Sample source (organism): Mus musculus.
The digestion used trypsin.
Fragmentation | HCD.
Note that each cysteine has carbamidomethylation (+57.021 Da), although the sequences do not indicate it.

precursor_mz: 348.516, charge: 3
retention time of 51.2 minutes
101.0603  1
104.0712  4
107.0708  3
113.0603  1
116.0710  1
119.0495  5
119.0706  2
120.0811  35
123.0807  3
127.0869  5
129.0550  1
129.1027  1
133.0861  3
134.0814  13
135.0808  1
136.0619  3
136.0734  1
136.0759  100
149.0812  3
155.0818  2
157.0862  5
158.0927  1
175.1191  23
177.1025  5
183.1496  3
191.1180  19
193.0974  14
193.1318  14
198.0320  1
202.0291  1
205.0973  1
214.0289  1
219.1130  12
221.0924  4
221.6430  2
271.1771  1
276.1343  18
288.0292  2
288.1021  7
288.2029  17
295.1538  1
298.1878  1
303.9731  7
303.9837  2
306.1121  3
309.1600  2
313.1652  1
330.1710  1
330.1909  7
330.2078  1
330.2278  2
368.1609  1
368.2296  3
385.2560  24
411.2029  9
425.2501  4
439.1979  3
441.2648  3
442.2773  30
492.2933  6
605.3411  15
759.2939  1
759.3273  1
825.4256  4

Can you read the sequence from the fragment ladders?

The precursor appears at m/z 348.516 with charge 3+; its neutral mass is 1042.526 Da.

y series (read from the C-terminus; start 19.018, water plus a proton):
y1 175.1191: +156.1013 = R
y2 288.2029: +113.0838 = L/I
y3 385.2560: +97.0531 = P
y4 442.2773: +57.0213 = G
y5 605.3411: +163.0638 = Y
y7 825.4256: +220.0845 = a gap that may be G + Y (this step gives no order)
Taking the last y ion from MH+ leaves 218.11 = a gap that may be A + F (this step gives no order)

The b ions, taken from the N-terminus, build up from a proton (1.007):
b2 219.1130: +218.1057 = a gap that may be A + F (this step gives no order)
b3 276.1343: +57.0213 = G
b4 439.1979: +163.0636 = Y

That gives {218.1057}GYYGPLR; these steps do not settle the rest. Mass does not tell L from I, so L stands for either.

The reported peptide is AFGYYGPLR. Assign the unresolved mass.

Gap 218.1057 -> AF (218.106)
Peptide mass: 1042.524 Da (calculated).

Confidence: very strong
Marked peaks: 175.12 = y1; 288.20 = y2; 385.26 = y3; 193.13 = y3^2+; 442.28 = y4; 221.64 = y4^2+; 605.34 = y5; 825.43 = y7; 219.11 = b2; 276.13 = b3; 439.20 = b4; 158.09 = y1-NH3; 271.18 = y2-NH3; 368.23 = y3-NH3; 425.25 = y4-NH3; 191.12 = a2; 411.20 = a4; 127.09 = int(GP-CO); 155.08 = int(GP); 177.10 = int(FG-CO); 193.10 = int(GY-CO); 205.10 = int(FG); 221.09 = int(GY); 368.16 = int(FGY); 120.08 = immonium F; 136.08 = immonium Y